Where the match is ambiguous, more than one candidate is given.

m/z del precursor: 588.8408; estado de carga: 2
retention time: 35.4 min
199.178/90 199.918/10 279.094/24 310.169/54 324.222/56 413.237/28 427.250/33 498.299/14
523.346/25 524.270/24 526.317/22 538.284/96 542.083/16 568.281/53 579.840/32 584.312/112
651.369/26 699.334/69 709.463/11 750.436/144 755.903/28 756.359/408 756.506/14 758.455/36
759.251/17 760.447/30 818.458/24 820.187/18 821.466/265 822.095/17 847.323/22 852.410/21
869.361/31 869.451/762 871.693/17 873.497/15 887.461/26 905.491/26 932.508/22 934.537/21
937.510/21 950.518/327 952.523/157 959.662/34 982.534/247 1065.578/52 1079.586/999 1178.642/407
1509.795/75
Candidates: {"LLEAVLLDYK": 0.99}
Modified residues: none | Theoretical neutral mass: 1175.6802 Da | Error: -11.1 ppm | Matched intensity: 22% | Bond coverage: 6 of 9 | Protein: Importin N-terminal domain-containing protein (PDIGIT_LOCUS11834, A0A9W4UM42) | Residues: 779-788
Fragment assignments:
310.169 → y2
538.284 → y4
651.369 → y5
750.436 → y6
821.466 → y7
950.518 → y8
427.250 → b4
526.317 → b5
932.508 → y8-H2O
199.178 → a2
579.840 → precursor-H2O 2+
413.237 → int LEAV
Probably mixed in: VPILGDYFVR/2 at m/z 589.83, with y4 584.312, y6 756.359, y7 869.451, y8 982.534, y9 1079.586

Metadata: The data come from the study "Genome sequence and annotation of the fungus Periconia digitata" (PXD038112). Organism of origin: Periconia digitata. Experimental condition: strain: Y3 (CNCM I-4278); material: mycelium. Cleaved with trypsin. Note that the instrument was timsTOF Pro.